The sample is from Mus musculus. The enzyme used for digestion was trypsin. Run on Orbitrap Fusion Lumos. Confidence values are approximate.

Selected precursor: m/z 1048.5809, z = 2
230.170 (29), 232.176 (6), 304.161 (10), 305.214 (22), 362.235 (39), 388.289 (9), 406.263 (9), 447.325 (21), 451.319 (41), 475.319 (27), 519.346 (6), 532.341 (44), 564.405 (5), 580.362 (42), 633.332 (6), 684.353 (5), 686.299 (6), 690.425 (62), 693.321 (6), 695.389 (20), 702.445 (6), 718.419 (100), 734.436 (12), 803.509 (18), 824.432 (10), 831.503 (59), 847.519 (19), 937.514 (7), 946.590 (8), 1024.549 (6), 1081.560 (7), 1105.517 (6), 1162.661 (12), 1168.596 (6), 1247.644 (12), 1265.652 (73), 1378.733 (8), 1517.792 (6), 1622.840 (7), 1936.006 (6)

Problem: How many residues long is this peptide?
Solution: 14 residues.

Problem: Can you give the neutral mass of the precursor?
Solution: It comes to 2095.147 Da, via (m/z − 1.00728) × 2.

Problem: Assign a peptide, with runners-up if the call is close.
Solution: [+304.2071]-GIGWIPSGSLEDEK[+304.2071], 99%

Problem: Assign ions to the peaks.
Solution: {"y1": 451.32, "y2": 580.36, "y3": 695.39, "y4": 824.43, "y5": 937.51, "y6": 1024.55, "y7": 1081.56, "y8": 1168.60, "y9": 1265.65, "y9 2+": 633.33, "y10": 1378.73, "b1": 362.24, "b2": 475.32, "b3": 532.34, "b4": 718.42, "b5": 831.50, "y9-H2O": 1247.64, "a2": 447.33, "a4": 690.43, "a5": 803.51, "tag ion": 305.21}

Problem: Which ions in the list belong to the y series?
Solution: y1, y2, y3, y4, y5, y6, y7, y8, y9 and y10.

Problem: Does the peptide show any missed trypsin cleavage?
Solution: Zero missed sites.